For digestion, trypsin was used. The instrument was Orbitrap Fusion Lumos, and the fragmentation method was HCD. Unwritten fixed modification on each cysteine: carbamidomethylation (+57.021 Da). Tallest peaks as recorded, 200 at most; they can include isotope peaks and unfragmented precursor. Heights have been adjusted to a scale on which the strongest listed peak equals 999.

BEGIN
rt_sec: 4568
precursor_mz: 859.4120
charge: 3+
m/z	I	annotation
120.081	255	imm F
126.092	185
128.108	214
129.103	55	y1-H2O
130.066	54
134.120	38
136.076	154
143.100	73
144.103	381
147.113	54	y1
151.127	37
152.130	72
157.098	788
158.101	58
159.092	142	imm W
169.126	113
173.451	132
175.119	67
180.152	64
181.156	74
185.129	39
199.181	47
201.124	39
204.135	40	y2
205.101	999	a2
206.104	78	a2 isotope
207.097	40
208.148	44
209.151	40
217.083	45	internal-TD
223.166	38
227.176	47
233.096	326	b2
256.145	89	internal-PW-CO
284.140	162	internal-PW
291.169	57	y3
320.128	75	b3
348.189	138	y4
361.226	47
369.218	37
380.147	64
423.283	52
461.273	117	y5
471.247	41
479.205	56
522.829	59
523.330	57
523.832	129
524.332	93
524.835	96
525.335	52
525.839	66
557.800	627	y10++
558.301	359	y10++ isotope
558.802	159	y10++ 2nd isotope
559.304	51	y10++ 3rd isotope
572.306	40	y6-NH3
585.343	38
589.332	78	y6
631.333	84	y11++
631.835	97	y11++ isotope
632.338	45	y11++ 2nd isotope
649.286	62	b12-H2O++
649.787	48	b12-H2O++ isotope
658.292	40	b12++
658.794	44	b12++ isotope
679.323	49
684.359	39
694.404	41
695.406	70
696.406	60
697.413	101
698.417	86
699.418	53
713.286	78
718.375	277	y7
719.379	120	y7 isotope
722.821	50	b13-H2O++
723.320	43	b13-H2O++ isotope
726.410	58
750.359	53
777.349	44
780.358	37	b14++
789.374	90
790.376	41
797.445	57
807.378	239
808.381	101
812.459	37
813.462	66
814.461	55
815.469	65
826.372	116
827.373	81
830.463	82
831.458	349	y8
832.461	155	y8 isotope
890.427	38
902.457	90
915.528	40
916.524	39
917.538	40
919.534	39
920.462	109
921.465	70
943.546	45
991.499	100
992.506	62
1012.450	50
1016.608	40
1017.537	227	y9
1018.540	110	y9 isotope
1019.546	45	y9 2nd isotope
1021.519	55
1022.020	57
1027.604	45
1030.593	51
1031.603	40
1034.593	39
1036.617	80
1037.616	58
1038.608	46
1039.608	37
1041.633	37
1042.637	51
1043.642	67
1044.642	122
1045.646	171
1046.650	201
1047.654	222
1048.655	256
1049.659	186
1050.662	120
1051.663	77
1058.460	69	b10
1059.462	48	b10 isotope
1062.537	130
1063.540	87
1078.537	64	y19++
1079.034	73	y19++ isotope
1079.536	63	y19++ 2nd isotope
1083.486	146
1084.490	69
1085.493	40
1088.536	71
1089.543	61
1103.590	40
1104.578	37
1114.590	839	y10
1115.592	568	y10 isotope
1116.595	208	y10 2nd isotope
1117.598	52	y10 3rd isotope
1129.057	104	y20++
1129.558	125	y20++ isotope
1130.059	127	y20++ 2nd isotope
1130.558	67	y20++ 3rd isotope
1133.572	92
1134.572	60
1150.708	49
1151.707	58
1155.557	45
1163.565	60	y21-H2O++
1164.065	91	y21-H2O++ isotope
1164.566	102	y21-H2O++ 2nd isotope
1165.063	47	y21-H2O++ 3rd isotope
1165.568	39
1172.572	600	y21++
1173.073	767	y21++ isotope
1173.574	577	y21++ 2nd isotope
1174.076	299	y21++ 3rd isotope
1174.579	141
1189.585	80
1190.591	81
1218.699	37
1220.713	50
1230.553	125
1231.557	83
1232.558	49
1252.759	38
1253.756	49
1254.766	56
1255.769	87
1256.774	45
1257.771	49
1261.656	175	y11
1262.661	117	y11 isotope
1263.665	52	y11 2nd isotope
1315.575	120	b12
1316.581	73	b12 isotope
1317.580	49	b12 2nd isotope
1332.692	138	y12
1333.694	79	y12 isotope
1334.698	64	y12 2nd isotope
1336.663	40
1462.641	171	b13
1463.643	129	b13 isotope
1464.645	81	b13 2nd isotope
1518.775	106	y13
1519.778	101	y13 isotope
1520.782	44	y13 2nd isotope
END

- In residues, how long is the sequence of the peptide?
  The peptide has 23 residues.

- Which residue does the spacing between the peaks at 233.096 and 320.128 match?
  The two peaks differ by 87.032; this matches serine (S), residue mass 87.032.

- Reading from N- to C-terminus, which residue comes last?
  Lysine (K)

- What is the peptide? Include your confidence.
  TMSTDTNGHIWAFPWIEQLGSGK
Est. probability: 0.99
Next best: n/a